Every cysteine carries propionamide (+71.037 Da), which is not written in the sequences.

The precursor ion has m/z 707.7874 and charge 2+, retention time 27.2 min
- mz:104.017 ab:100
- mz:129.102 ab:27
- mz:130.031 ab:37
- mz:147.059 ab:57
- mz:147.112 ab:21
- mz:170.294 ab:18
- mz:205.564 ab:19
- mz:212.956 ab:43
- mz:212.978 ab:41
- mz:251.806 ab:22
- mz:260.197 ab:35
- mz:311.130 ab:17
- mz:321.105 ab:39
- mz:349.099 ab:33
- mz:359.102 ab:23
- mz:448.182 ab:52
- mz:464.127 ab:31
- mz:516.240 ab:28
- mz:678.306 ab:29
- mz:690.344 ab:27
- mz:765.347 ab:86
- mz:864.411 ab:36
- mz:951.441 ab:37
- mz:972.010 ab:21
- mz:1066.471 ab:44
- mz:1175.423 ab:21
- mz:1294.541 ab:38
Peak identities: 129.102 y1-H2O, 147.059 a1, 147.112 y1, 260.197 y2, 321.105 a2, 349.099 b2, 464.127 b3, 678.306 y5, 765.347 y6, 864.411 y7, 951.441 y8, 1066.471 y9
Rank 1: CCDSVSEDCIK
Certainty: 99%
Error: +2.0 ppm
Explained intensity: 48%
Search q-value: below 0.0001
Residues the ladder does not order: E7-C9

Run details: In terms of species, the sample is from Bos taurus. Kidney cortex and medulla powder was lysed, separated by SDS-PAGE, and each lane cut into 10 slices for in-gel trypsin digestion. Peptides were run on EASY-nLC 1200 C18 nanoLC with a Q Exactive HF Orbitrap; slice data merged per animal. The protein sample was treated with trypsin for digestion. For these measurements the instrument was Q Exactive HF.